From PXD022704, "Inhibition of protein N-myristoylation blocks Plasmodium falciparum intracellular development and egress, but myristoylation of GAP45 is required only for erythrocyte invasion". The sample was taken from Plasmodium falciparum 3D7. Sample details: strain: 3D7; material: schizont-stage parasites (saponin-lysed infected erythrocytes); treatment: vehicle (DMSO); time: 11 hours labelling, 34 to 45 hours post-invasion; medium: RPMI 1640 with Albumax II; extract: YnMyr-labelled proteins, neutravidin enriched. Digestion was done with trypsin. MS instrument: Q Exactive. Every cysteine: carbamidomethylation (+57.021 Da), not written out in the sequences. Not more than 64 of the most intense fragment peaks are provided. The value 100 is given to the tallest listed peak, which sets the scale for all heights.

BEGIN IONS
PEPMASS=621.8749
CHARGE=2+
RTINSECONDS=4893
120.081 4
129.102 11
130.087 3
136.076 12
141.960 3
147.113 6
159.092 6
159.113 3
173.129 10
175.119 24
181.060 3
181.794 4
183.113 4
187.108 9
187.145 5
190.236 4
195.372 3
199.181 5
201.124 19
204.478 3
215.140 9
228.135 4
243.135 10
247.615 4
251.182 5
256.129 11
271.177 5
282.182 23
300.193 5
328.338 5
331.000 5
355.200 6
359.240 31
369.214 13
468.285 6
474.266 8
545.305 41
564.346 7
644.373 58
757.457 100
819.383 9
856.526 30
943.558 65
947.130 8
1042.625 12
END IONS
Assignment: LSVSVLVADAIR (confidence 99%)
Mods: none
Molecular formula: C55H99N15O17
Matched intensity: 75%
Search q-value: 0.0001
Source protein: ribose-phosphate diphosphokinase (PF3D7_1325100, Q8IE67)
Position in protein: 410-421
Measured neutral mass: 1241.735 Da
Peak assignments: y(1) +R (175.12); y(3) +AI (359.24); y(4) +D (474.27); y(5) +A (545.31); y(6) +V (644.37); y(7) +L (757.46); y(8) +V (856.53); y(9) +S (943.56); y(10) +V (1042.63); b(2) +LS (201.12); b(3) +V (300.19); y(2)-NH3 (271.18); b(2)-H2O (183.11); b(3)-H2O (282.18); b(4)-H2O (369.21); b(5)-H2O (468.29); a(2) (173.13); int SV-CO (159.11); int SV (187.11)